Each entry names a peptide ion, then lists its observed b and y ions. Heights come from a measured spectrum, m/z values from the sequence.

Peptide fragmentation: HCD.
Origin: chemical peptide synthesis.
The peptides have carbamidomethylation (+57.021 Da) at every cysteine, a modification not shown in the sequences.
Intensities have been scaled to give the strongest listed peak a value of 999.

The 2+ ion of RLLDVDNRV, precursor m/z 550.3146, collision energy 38
383.277 74 b3+
388.230 999 y3+
491.775 74 b8++
498.303 703 b4+
503.257 185 y4+
597.372 148 b5+
602.326 259 y5+
712.399 999 b6+
717.353 74 y6+
826.442 111 b7+
830.437 111 y7+
943.521 74 y8+

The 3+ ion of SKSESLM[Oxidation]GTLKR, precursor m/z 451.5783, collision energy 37
175.119 430 y1+
216.134 230 b2+
259.176 30 y4++
287.687 50 y5++
303.166 40 b3+
303.214 150 y2+
361.205 140 y6++
416.298 230 y3+
417.747 70 y7++
432.209 30 b4+
461.263 110 y8++
517.346 130 y4+
519.241 70 b5+
525.784 20 y9++
569.300 70 y10++
574.367 999 y5+
632.325 70 b6+
721.403 260 y6+
834.487 40 y7+
921.519 90 y8+

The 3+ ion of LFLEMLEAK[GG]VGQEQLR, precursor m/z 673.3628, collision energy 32
175.119 80 y1+
261.160 509 b2+
288.203 50 y2+
374.244 70 b3+
416.262 70 y3+
503.286 40 b4+
536.299 60 y8++
545.304 120 y4+
571.817 90 y9++
634.327 40 b5+
636.339 60 y10++
673.363 150 y5+
692.881 80 y11++
730.384 999 y6+
747.411 20 b6+
758.401 100 y12++
822.922 110 y13++
829.453 609 y7+
876.454 10 b7+
879.464 110 y14++
947.491 20 b8+
952.999 20 y15++
1071.591 200 y8+
1142.628 240 y9+
1271.670 170 y10+
1384.754 60 y11+
1515.795 20 y12+

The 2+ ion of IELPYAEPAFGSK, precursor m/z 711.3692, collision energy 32
147.113 20 y1+
234.145 10 y2+
243.134 999 b2+
291.166 50 y3+
356.218 70 b3+
368.187 10 y7++
438.235 70 y4+
485.237 10 y9++
509.272 20 y5+
533.764 559 y10++
590.306 110 y11++
606.325 559 y6+
735.367 120 y7+
806.404 350 y8+
969.468 260 y9+
1066.520 709 y10+
1179.604 70 y11+
1308.647 10 y12+

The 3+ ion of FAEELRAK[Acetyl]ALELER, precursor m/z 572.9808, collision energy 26
219.113 130 b2+
348.155 20 b3+
417.246 20 y3+
494.267 20 b8++
546.288 30 y4+
564.330 50 y9++
620.872 120 y10++
659.372 30 y5+
685.394 200 y11++
730.409 40 y6+
749.915 999 y12++
785.433 490 y13++
971.552 10 y8+

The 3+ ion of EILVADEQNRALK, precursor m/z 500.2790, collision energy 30
147.113 110 y1+
243.134 90 b2+
260.197 50 y2+
365.222 30 y6++
429.743 120 y7++
487.257 150 y8++
522.775 999 y9++
572.309 579 y10++
601.378 50 y5+
628.852 380 y11++
729.437 60 y6+
858.479 70 y7+
898.452 90 b8+
973.506 70 y8+
1044.543 150 y9+

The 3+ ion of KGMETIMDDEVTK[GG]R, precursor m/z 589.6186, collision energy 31
175.119 200 y1+
259.656 60 y3++
309.190 80 y4++
417.257 170 y2+
446.207 60 b4+
518.305 999 y3+
547.254 170 b5+
617.373 549 y4+
660.339 470 b6+
661.324 170 y10++
746.416 160 y5+
791.379 190 b7+
861.442 230 y6+
906.406 170 b8+
976.469 300 y7+
1021.433 300 b9+
1107.510 50 y8+
1150.475 290 b10+

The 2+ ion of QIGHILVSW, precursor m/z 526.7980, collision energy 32
205.097 999 y1+
292.129 629 y2+
436.230 70 b4+
504.282 70 y4+
549.314 120 b5+
662.398 170 b6+
761.467 120 b7+
848.499 120 b8+

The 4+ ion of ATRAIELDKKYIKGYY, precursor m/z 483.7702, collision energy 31
165.100 20 b3++
173.092 210 b2+
182.081 599 y1+
200.619 80 b4++
257.161 50 b5++
321.682 70 b6++
329.193 230 b3+
345.145 140 y2+
354.871 60 y8+++
393.213 30 y9+++
400.230 509 b4+
402.166 30 y3+
403.708 20 y6++
430.908 130 y10+++
467.755 120 y7++
473.922 20 y11+++
510.972 90 b13+++
513.314 629 b5+
529.979 70 b14+++
530.261 310 y4+
531.803 659 y8++
535.296 40 y13+++
563.833 100 b10++
584.333 390 b15+++
587.330 609 y14+++
589.316 440 y9++
621.012 999 y15+++
642.357 559 b6+
643.345 340 y5+
645.364 50 b11++
645.858 689 y10++
710.380 559 y11++
755.441 60 b7+
765.954 80 b13++
794.464 40 b14++
806.408 190 y6+
870.468 160 b8+
934.503 190 y7+
998.563 40 b9+

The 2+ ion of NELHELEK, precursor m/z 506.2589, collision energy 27
147.113 270 y1+
244.093 609 b2+
276.155 80 y2+
328.174 80 y5++
357.177 200 b3+
384.716 250 y6++
389.239 90 y3+
449.237 200 y7++
494.236 90 b4+
518.282 210 y4+
623.278 140 b5+
655.341 739 y5+
736.362 150 b6+
768.425 999 y6+
865.405 270 b7+
897.468 70 y7+